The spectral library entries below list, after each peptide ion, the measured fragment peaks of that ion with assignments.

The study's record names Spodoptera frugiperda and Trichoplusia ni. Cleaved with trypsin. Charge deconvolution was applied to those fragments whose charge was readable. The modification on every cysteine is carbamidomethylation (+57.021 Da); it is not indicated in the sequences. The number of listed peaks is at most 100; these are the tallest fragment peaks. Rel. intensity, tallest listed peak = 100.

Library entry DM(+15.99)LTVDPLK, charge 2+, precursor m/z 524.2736
(120.080, 7)
(129.102, 30) [y1-H2O]
(130.087, 11) [y1-NH3]
(136.076, 11)
(143.605, 6)
(147.113, 28) [y1]
(151.782, 6)
(151.839, 5)
(157.097, 7)
(163.412, 6)
(167.858, 6)
(171.076, 14)
(182.045, 58)
(183.149, 7) [PL-CO internal]
(185.165, 25)
(199.072, 11) [b2-CH4SO]
(201.124, 6) [TV internal]
(206.609, 6)
(211.143, 8) [PL internal]
(215.141, 11) [LT internal]
(216.522, 6)
(230.079, 10)
(246.044, 14)
(250.763, 6)
(263.070, 76) [b2]
(301.062, 9)
(302.061, 12)
(357.251, 96) [y3]
(376.153, 9) [b3]
(386.198, 8)
(472.278, 28) [y4]
(492.280, 10)
(571.346, 12) [y5]
(633.846, 9)
(672.395, 79) [y6]
(771.386, 10)
(772.395, 13)
(785.477, 100) [y7]
Est. probability: 0.99

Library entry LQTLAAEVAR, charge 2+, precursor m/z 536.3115
(131.118, 11)
(132.102, 1)
(149.045, 6)
(167.056, 11)
(175.120, 3) [y1]
(187.144, 2)
(197.128, 2)
(208.097, 2)
(212.103, 1)
(214.155, 2) [a2]
(223.065, 3)
(225.124, 8) [b2-NH3]
(239.095, 6)
(242.150, 18) [b2]
(280.166, 1)
(281.051, 4)
(286.176, 1) [TLA internal]
(297.082, 1)
(299.062, 80)
(308.161, 2)
(325.187, 5) [b3-H2O]
(326.174, 2) [b3-NH3]
(343.198, 7) [b3]
(344.977, 4)
(345.224, 4) [y3]
(359.029, 11)
(397.209, 2)
(415.037, 32)
(440.301, 3)
(474.267, 5) [y4]
(503.109, 12)
(527.312, 3)
(545.305, 18) [y5]
(614.329, 2)
(616.342, 34) [y6]
(655.391, 2)
(729.427, 23) [y7]
(786.450, 2)
(812.461, 2) [y8-H2O]
(827.441, 2)
(830.474, 100) [y8]
(922.509, 7)
(940.521, 9) [y9-H2O]
(941.509, 6) [y9-NH3]
(942.471, 9)
(958.535, 3) [y9]
(1036.580, 2)
Est. probability: 0.99